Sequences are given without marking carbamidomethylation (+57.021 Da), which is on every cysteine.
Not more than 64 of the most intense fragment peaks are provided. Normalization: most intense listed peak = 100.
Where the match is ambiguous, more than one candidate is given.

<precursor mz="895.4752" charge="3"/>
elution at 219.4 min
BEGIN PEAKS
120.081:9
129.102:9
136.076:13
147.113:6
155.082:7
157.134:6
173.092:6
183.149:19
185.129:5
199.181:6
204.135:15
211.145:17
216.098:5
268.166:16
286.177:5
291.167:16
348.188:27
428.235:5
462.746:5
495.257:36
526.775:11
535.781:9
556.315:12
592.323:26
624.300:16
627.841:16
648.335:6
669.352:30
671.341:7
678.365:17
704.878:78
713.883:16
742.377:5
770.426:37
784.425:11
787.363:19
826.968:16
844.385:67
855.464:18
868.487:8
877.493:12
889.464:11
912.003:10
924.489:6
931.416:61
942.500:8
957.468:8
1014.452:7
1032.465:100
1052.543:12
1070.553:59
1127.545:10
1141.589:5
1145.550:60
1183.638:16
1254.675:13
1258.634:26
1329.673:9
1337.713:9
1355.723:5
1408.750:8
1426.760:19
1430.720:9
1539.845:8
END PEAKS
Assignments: 147.113 (y1 +K), 204.135 (y2 +G), 291.167 (y3 +S), 348.188 (y4 +G), 495.257 (y5 +F), 624.300 (y6 +E), 787.363 (y7 +Y), 844.385 (y8 +G), 931.416 (y9 +S), 1032.465 (y10 +T), 1145.550 (y11 +L), 1258.634 (y12 +I), 1329.673 (y13 +A), 1430.720 (y14 +T), 211.145 (b2 +LP), 556.315 (b5 +PTF), 784.425 (b7 +LD), 855.464 (b8 +A), 942.500 (b9 +S), 1070.553 (b10 +Q), 1183.638 (b11 +L), 1254.675 (b12 +A), 1355.723 (b13 +T), 1426.760 (b14 +A), 1539.845 (b15 +I), 129.102 (y1-H2O), 1014.452 (y10-H2O), 1127.545 (y11-H2O), 742.377 (y15-H2O++), 924.489 (b9-H2O), 1052.543 (b10-H2O), 1337.713 (b13-H2O), 1408.750 (b14-H2O), 183.149 (a2), 889.464 (precursor-H2O+++), 155.082 (AT-H2O internal), 157.134 (LA-CO internal), 173.092 (AT internal), 185.129 (LA internal), 216.098 (SQ internal), 268.166 (LAT-H2O internal), 286.177 (LAT internal), 671.341 (PPTFLD internal), 120.081 (Imm-F), 136.076 (Imm-Y)
Sequence: LPPTFLDASQLATAILTSGYEFGSGK
Reliability: 55%
Next best: PLPTFLDASQLATAILTSGYEFGSGK - 45%
Neutral mass: 2683.404 Da

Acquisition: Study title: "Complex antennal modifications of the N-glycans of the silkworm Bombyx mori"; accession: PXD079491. Origin (species): Bombyx mori. Silkworm proteins, HILIC-enriched and trypsin-digested in solution (or gel bands in-gel digested), run on an Ultimate 3000 nano-HPLC with PepMap precolumn and a Q Exactive HF by LC-MS/MS. Sample details: extract: HILIC glycopeptide enrichment, trypsin in-solution digest. Cleavage enzyme: trypsin. Note that the data were acquired on Q Exactive HF with HCD fragmentation.